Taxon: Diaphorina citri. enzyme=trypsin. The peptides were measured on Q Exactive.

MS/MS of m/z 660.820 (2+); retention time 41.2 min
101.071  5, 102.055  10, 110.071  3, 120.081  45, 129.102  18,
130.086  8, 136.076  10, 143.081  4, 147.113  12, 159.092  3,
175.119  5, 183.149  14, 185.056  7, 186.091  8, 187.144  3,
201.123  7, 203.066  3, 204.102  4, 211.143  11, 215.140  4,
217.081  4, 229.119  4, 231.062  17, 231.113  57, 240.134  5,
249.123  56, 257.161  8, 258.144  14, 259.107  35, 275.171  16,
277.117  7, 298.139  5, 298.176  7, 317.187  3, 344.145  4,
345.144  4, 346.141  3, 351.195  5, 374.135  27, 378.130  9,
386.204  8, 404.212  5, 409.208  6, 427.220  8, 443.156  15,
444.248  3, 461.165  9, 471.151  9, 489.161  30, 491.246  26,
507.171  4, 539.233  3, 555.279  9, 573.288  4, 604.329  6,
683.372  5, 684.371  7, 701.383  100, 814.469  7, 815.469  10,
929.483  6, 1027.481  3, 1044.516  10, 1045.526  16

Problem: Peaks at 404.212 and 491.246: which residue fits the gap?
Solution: Observed difference: 87.034. Matching residue: serine (S). Residue mass: 87.032.

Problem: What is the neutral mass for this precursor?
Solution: Result 1319.625 Da; calc: (m/z − 1.00728) × 2.

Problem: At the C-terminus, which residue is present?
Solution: K, that is, lysine.

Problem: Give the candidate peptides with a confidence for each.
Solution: EFDDLPLSEQK
Chance of being right: 0.99

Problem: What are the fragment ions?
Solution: Q immonium 101.07 | a1 102.06 | F immonium 120.08 | y1-H2O 129.10 | y1-NH3 130.09 | y1 147.11 | int(LP-CO) 183.15 | int(LS) 201.12 | int(DD-CO) 203.07 | int(LP) 211.14 | int(SE) 217.08 | int(DL) 229.12 | int(DD) 231.06 | a2 249.12 | y2-H2O 257.16 | y2-NH3 258.14 | b2-H2O 259.11 | y2 275.17 | b2 277.12 | int(PLS) 298.18 | int(DDL) 344.15 | y6^2 351.20 | b3-H2O 374.14 | int(FDD) 378.13 | y3-H2O 386.20 | y3 404.21 | int(PLSE) 427.22 | b4-H2O 489.16 | y4 491.25 | b4 507.17 | int(PLSEQ) 555.28 | y5 604.33 | y6-H2O 683.37 | y6 701.38 | y7 814.47 | y8 929.48 | y9-NH3 1027.48 | y9 1044.52

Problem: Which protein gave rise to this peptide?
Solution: Calcium-transporting ATPase sarcoplasmic/endoplasmic reticulum type (LOC103514384, A0A3Q0J8X5), residues 1015 to 1025.